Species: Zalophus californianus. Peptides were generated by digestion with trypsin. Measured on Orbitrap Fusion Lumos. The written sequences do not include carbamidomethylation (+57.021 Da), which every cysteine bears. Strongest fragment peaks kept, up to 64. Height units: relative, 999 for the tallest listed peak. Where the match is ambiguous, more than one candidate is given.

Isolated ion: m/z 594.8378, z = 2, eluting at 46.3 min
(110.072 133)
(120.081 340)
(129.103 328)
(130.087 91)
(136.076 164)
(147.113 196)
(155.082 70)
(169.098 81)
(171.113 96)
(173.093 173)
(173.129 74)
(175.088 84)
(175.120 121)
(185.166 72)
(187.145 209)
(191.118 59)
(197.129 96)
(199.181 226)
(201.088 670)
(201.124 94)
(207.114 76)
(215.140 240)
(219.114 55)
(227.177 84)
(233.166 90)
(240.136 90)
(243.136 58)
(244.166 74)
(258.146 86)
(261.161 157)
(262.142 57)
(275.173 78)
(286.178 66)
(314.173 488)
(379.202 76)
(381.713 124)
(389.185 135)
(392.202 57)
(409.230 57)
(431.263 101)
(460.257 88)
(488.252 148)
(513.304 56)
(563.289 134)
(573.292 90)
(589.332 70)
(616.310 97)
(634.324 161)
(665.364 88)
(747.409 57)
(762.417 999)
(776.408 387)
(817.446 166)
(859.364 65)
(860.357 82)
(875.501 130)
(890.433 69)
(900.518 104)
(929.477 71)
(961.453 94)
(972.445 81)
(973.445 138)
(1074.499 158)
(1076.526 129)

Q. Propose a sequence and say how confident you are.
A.
1. AEIIPAYGVQK [0.99]

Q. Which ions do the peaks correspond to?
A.
| m/z | ion |
|---|---|
| 147.113 | y1 |
| 275.173 | y2 |
| 431.263 | y4 |
| 665.364 | y6 |
| 762.417 | y7 |
| 381.713 | y7(2+) |
| 875.501 | y8 |
| 201.088 | b2 |
| 314.173 | b3 |
| 129.103 | y1-18 |
| 130.087 | y1-17 |
| 258.146 | y2-17 |
| 173.093 | a2 |
| 286.178 | a3 |
| 389.185 | internal PAYG |
| 488.252 | internal PAYGV |
| 616.310 | internal PAYGVQ |
| 136.076 | imm Y |

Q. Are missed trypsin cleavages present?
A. None.

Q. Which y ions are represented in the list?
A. y1, y2, y4, y6, y7 and y8.

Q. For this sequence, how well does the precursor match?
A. The calculated m/z is 594.8348, so the error is +5.1 ppm.